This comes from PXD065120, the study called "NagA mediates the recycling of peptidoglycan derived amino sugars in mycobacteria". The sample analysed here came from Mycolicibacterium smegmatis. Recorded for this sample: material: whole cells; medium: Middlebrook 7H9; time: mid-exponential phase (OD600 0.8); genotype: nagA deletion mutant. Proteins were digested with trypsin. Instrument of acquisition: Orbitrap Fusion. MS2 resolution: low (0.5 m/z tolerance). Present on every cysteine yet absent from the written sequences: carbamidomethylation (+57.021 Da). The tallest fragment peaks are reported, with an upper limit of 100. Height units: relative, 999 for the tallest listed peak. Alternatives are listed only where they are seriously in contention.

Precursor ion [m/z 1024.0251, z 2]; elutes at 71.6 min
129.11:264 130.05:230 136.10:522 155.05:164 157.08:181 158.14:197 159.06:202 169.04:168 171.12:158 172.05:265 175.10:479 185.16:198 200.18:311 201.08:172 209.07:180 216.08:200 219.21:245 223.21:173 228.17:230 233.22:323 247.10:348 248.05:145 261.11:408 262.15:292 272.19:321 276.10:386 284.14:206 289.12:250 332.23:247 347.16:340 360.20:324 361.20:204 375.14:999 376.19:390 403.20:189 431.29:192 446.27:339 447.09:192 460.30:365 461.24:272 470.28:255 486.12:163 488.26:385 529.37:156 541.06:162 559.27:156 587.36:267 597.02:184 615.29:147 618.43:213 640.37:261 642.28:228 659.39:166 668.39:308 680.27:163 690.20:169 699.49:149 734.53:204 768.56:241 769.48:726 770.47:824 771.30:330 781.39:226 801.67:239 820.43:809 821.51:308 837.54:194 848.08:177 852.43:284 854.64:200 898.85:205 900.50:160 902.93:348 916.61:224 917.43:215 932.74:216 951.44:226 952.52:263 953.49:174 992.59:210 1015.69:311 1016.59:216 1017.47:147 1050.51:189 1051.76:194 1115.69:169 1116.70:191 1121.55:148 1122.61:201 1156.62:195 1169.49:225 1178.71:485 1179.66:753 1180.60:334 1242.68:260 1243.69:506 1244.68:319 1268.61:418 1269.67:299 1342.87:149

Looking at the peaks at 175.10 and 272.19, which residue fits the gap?
The difference is 97.09, which corresponds to proline (P), residue mass 97.05.

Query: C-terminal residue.
Arginine [R].

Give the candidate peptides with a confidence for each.
VFQAPYVGAVVM(ox)PGGASQPR
P(correct): 99%
Competing matches: nothing close

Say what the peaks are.
136.10 -> Y immonium, 157.08 -> y_1-H2O, 175.10 -> y_1, 219.21 -> a_2, 247.10 -> b_2, 272.19 -> y_2, 347.16 -> a_3, 375.14 -> b_3, 446.27 -> b_4, 470.28 -> y_4-NH3, 615.29 -> y_6, 769.48 -> y_8, 1242.68 -> y_13

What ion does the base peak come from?
That peak, m/z 375.14, is b_3: the first 3 residues (VFQ), charge 1+.